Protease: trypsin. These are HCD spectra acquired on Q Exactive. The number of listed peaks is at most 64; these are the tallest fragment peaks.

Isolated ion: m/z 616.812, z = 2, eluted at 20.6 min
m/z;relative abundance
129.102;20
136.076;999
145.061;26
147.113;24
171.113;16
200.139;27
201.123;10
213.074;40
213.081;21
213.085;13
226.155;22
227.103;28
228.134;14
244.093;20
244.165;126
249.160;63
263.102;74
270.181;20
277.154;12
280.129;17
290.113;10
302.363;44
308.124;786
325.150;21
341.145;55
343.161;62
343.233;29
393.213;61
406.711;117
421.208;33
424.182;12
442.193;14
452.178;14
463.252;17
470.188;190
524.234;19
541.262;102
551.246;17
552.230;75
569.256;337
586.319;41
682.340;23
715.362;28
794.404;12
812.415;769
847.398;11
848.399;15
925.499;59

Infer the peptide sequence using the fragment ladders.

With m/z 616.812 and charge 2+, the precursor has a neutral mass of 1231.609 Da.

Series: y; read from: C-terminus; start: water plus a proton (19.018):
y1 147.113: +128.095 = K
y2 244.165: +97.052 = P
y3 343.233: +99.068 = V
y5 586.319: +243.086 = a gap that could be D + Q, or E + N, or G + W
y6 715.362: +129.043 = E
y7 812.415: +97.053 = P
y8 925.499: +113.084 = L/I
Gap between the last y ion and the whole peptide (MH+): 307.12 = a gap that could be C(+57.02) + F

With a proton (1.007) as the starting point, the b ladder from the N-terminus reads:
b2 145.061: +144.054 = a gap that could be G + S
b3 308.124: +163.063 = Y
b4 421.208: +113.084 = L/I

Sequence with mass gaps: [144.054 Da]YLPE[243.086 Da]VPK. Any L could be I.

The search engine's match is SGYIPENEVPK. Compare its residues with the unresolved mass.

144.054 Da is SG, whose residues add up to 144.053.
243.086 Da is NE, whose residues add up to 243.086.
Its calculated mass is 1231.608 Da, and the precursor gives 1231.609.

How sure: 99%
Marked peaks:
ion	m/z
immonium Y	136.076
b3	308.124
y7	812.415
PENEV internal	569.256
PENE internal	470.188
y2	244.165
y7(2+)	406.711
YI-CO internal	249.160
NEV internal	343.161
a4	393.213
y8	925.499
PEN internal	341.145
y5	586.319
b4	421.208
y3	343.233
PE internal	227.103
y6	715.362
b2	145.061
y1	147.113
y2-H2O	226.155
NEV-H2O internal	325.150
EN internal	244.093
y1-H2O	129.102
a3	280.129
y8(2+)	463.252
YI internal	277.154
y7-H2O	794.404
b3-H2O	290.113